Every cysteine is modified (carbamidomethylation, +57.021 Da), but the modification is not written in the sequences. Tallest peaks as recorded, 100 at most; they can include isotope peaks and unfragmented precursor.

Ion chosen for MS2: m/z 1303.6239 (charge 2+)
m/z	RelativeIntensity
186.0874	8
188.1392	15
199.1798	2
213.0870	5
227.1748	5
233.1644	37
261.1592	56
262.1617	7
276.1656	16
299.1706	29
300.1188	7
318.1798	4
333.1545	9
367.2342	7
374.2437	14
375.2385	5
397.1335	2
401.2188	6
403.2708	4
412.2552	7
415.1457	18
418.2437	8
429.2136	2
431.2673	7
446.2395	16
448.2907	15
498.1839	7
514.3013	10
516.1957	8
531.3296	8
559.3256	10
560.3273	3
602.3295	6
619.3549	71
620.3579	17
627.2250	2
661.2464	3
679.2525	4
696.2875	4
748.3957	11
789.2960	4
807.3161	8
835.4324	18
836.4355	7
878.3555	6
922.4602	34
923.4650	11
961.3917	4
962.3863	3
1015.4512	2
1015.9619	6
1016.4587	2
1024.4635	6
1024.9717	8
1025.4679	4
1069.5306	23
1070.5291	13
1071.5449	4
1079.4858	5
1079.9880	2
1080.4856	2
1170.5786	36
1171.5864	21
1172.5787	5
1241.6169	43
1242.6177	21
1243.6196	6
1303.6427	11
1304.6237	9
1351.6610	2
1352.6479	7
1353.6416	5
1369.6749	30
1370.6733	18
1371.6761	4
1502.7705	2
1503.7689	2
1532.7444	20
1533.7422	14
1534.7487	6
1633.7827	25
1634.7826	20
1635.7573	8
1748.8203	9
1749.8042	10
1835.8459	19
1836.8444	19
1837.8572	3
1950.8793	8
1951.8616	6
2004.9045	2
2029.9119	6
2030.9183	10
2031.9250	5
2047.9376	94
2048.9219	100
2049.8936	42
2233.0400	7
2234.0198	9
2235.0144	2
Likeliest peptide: FLLGQPDSDTYQATFSSEPFVTR
Chance of being right: 0.99
Modifications: none
Calculated monoisotopic mass: 2605.2336 Da
Mass error: -0.2 ppm
Bonds covered: 19 of 22
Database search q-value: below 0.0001
Residues whose order the peaks leave open: F1-L2, P19-F20, T22-R23
Labelled peaks: 186.0874 int(GQ); 199.1798 int(LL-CO); 213.0870 int(PD); 227.1748 int(LL); 233.1644 a(2); 261.1592 b(2); 262.1617 b(2) isotope; 276.1656 y(2); 299.1706 int(LGQ); 300.1188 int(PDS); 374.2437 b(3); 375.2385 y(3); 403.2708 a(4); 412.2552 int(LLGQ); 415.1457 int(PDSD); 431.2673 b(4); 516.1957 int(PDSDT); 531.3296 a(5); 559.3256 b(5); 560.3273 b(5) isotope; 602.3295 y(5)-NH3; 619.3549 y(5); 620.3579 y(5) isotope; 679.2525 int(PDSDTY); 748.3957 y(6); 835.4324 y(7); 836.4355 y(7) isotope; 922.4602 y(8); 923.4650 y(8) isotope; 1015.4512 y(18)-H2O^2; 1015.9619 y(18)-NH3^2; 1016.4587 y(18)-NH3^2 isotope; 1024.4635 y(18)^2; 1024.9717 y(18)^2 isotope; 1025.4679 y(18)^2 2nd isotope; 1069.5306 y(9); 1070.5291 y(9) isotope; 1079.4858 y(19)-H2O^2; 1079.9880 y(19)-H2O^2 isotope; 1080.4856 y(19)-H2O^2 2nd isotope; 1170.5786 y(10); 1171.5864 y(10) isotope; 1241.6169 y(11); 1242.6177 y(11) isotope; 1243.6196 y(11) 2nd isotope; 1351.6610 y(12)-H2O; 1352.6479 y(12)-NH3; 1353.6416 y(12)-NH3 isotope; 1369.6749 y(12); 1370.6733 y(12) isotope; 1371.6761 y(12) 2nd isotope; 1532.7444 y(13); 1533.7422 y(13) isotope; 1534.7487 y(13) 2nd isotope; 1633.7827 y(14); 1634.7826 y(14) isotope; 1748.8203 y(15); 1835.8459 y(16); 1836.8444 y(16) isotope; 1837.8572 y(16) 2nd isotope; 1950.8793 y(17); 2029.9119 y(18)-H2O; 2030.9183 y(18)-NH3; 2031.9250 y(18)-NH3 isotope; 2047.9376 y(18); 2233.0400 y(20)

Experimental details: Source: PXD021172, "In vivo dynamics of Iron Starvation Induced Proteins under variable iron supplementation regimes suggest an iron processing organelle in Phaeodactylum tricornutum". Taxonomy: Phaeodactylum tricornutum. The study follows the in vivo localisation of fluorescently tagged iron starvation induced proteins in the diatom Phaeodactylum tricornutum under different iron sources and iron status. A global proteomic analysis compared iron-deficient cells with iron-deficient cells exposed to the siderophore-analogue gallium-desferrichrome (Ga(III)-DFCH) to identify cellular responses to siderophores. The sample: material: cells. Enzymatic digestion was performed using trypsin. Acquired on Q Exactive Plus.